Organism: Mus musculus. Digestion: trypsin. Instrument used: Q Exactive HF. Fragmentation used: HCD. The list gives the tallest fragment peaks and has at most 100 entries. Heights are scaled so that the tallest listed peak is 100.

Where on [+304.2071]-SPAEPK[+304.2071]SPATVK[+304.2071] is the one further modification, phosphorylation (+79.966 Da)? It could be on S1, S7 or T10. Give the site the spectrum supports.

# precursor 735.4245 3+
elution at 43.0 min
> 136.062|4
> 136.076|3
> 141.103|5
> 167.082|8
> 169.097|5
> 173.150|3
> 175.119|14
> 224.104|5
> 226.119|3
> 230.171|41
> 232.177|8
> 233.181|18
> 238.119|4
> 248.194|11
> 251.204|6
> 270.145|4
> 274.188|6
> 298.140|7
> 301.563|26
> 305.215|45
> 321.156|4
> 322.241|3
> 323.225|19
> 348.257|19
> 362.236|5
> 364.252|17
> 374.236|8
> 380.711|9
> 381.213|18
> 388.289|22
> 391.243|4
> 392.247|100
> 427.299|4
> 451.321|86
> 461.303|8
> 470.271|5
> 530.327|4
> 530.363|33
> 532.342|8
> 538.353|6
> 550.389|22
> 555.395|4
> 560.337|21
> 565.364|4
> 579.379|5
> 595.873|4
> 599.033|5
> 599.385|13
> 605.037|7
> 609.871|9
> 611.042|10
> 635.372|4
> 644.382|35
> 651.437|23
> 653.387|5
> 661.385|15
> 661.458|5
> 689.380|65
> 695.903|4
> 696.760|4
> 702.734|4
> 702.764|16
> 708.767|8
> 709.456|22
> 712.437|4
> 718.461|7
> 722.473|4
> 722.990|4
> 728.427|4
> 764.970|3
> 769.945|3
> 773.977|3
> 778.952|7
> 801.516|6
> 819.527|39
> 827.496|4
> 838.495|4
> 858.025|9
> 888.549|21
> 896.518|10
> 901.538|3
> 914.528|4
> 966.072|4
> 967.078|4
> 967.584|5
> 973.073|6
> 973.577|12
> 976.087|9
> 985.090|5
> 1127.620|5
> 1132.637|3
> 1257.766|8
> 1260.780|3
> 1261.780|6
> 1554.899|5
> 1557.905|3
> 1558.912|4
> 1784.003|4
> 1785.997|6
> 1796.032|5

The site that agrees with y(3) at 651.437, y(4) at 722.473 and y(5) at 819.527 is S7 and not T10. Putting the modification on S7 matches b(1) at 392.247, b(3) at 560.337 and b(4) at 689.380; putting it on S1 does not. It sits on S7: [+304.2071]-SPAEPK[+304.2071]S[+79.9663]PATVK[+304.2071].

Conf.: near certain
Marked peaks:
451.32: y(1)
550.39: y(2)
651.44: y(3)
722.47: y(4)
819.53: y(5)
392.25: b(1)
560.34: b(3)
689.38: b(4)
609.87: b(6) 2+
801.52: y(5)-H2O
888.55: y(6)-H3PO4
709.46: y(8)-H3PO4 2+
773.98: y(9)-H3PO4 2+
858.03: y(11)-H3PO4 2+
644.38: b(7)-H3PO4 2+
728.43: b(9)-H3PO4 2+
778.95: b(10)-H3PO4 2+
364.25: a(1)
461.30: a(2)
532.34: a(3)
661.39: a(4)
702.76: precursor-H3PO4 3+
141.10: internal PA-CO
169.10: internal PA
270.15: internal PAT
298.14: internal PAE
530.36: internal PK[+304.2071]
827.50: internal PAEPK[+304.2071]
305.22: cleaved tag